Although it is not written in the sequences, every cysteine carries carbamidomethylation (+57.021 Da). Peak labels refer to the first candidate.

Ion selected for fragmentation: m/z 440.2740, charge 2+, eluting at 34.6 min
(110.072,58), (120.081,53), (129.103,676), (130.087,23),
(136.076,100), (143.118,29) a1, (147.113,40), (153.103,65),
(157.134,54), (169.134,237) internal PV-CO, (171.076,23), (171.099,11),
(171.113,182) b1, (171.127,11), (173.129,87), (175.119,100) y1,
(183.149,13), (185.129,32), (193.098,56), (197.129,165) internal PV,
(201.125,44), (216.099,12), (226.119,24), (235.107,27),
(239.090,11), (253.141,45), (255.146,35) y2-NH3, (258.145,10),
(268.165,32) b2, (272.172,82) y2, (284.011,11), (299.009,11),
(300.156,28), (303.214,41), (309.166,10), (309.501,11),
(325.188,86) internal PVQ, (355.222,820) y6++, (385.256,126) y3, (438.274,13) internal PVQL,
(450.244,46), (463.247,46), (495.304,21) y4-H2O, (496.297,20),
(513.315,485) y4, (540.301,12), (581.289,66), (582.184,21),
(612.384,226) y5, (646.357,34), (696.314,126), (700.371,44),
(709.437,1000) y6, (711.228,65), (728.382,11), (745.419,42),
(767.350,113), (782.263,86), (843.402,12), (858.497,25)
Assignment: (+42.01)-KPVQLPR 99%
Mods: acetylation on the N-terminus
Mass error: -0.4 ppm
Share of listed intensity explained: 61%
Protein match: Cyclin-dependent kinase 8 (CDK8, P49336)
Neutral mass: 878.533 Da

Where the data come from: The sample was taken from Homo sapiens. The protease here was trypsin. Precursors were fragmented using HCD.